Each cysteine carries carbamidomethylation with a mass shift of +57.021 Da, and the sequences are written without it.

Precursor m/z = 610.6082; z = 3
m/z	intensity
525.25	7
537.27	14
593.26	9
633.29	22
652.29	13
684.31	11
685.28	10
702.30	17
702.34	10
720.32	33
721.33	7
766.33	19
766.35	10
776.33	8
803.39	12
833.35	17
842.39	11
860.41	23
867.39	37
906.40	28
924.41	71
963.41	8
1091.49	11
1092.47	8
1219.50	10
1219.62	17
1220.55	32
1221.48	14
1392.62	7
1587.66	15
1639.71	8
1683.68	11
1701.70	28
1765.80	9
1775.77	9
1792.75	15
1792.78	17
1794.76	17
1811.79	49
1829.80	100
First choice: KNSSQ[Deamidated]SSWGTNDDM[Oxidation]KK [tentative] / KN[Deamidated]SSQSSWGTNDDM[Oxidation]KK [doubtful]
Precursor neutral mass: 1828.803 Da
Peak identities, taking the likeliest candidate: 537.27 is y4, 633.29 is b6, 652.29 is y5, 702.30 is b7-18, 702.34 is y6-64, 720.32 is b7, 766.35 is y6, 803.39 is y7-64, 833.35 is b15-18^2+, 860.41 is y8-64, 867.39 is y7, 906.40 is b8, 924.41 is y8, 963.41 is b9, 1092.47 is y9-18, 1220.55 is y11-64, 1587.66 is y14, 1683.68 is b15, 1701.70 is y15, 1829.80 is prec

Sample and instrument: The sample comes from Chryseobacterium nematophagum. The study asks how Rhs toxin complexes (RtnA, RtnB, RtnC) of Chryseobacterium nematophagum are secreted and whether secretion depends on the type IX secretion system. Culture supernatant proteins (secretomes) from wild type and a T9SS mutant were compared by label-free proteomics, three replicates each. The sample: material: culture supernatant (secreted proteins); genotype: wild type; time: overnight culture; extract: TCA precipitation. Cleaved with trypsin. Note that the instrument was timsTOF HT.